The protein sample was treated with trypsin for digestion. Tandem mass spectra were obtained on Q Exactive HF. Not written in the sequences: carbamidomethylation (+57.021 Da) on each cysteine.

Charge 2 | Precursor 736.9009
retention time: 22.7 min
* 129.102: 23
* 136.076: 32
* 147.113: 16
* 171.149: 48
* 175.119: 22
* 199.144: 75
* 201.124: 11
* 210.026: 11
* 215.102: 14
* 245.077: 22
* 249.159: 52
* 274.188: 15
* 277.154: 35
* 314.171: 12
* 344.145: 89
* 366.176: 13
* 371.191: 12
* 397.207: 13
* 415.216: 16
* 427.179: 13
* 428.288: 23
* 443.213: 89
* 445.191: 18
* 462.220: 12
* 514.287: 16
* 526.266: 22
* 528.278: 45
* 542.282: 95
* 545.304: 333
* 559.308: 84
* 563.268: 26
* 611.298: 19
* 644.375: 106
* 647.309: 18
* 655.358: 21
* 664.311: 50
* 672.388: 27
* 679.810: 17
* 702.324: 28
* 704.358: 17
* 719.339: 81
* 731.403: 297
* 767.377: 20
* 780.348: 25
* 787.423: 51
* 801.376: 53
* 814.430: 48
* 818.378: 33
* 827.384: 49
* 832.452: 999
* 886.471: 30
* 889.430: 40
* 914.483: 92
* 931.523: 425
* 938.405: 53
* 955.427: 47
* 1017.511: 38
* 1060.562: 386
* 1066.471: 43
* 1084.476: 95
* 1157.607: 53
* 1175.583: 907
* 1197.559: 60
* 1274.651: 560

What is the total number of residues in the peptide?
Its length is 14 residues.

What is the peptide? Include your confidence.
VVVDEVTSVPSVSR - very strong

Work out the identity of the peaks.
* 171.149 = a2
* 175.119 = y1
* 199.144 = b2
* 201.124 = internal-VT
* 215.102 = internal-VD
* 245.077 = internal-DE
* 314.171 = internal-VVD
* 344.145 = internal-VDE
* 371.191 = internal-SVPS
* 443.213 = internal-VVDE
* 445.191 = internal-DEVT
* 514.287 = a5
* 528.278 = y5-NH3
* 542.282 = b5
* 545.304 = y5
* 644.375 = y6
* 731.403 = y7
* 832.452 = y8
* 931.523 = y9
* 1060.562 = y10
* 1175.583 = y11
* 1274.651 = y12

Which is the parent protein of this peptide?
NADH:ubiquinone oxidoreductase 30kDa subunit domain-containing protein (PPAR00522_LOCUS17998, A0A7S0VFV2, Polytomella parva), residues 147 to 160.